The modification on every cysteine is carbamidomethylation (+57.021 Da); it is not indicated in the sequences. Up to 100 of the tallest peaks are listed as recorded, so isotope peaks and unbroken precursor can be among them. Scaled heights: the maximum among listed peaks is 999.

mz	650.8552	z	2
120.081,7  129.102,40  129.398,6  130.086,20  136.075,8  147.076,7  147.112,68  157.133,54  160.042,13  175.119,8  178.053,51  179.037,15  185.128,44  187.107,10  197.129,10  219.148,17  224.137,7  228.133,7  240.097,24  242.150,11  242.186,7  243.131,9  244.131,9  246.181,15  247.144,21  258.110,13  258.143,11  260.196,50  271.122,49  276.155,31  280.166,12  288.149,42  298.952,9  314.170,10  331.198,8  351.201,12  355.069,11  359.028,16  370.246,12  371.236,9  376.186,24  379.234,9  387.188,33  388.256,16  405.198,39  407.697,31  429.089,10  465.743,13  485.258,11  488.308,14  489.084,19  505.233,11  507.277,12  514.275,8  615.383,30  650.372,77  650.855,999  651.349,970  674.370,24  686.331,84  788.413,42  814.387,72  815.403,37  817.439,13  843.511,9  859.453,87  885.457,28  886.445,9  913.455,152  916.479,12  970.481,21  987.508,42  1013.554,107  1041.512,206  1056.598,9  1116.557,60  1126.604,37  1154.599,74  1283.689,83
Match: MRPVSDQVQIK - 99%
Chemical formula: C55H97N17O17S | Error: -0.8 ppm | Matched intensity: 50% | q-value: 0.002 | Source protein: PAT complex subunit CCDC47 (Ccdc47, Q9D024) | Position in protein: 238-248 | Organism: Mus musculus | Observed mass: 1299.696 Da
Identified fragments:
147.112  y(1)
260.196  y(2)
388.256  y(3)
615.383  y(5)
817.439  y(7)
1013.554  y(9)
288.149  b(2)
686.331  b(6)
814.387  b(7)
407.697  b(7)++
913.455  b(8)
1041.512  b(9)
1154.599  b(10)
129.102  y(1)-H2O
130.086  y(1)-NH3
242.186  y(2)-H2O
370.246  y(3)-H2O
271.122  b(2)-NH3
885.457  a(8)
1126.604  a(10)
650.855  precursor++
187.107  internal VS
197.129  internal PV
228.133  internal QV
242.150  internal QI

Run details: Organism(s): Mus musculus. Sample details: strain: GC-1 spermatogonial cell line; material: cell lysate; genotype: Flag-SENP8 overexpression; extract: anti-Flag immunoprecipitation, in-gel digest. The sample was digested using trypsin. The spectra were recorded on Orbitrap Fusion Lumos. The peak lists were processed by MaxQuant, which moves fragments of known charge to their 1+ m/z.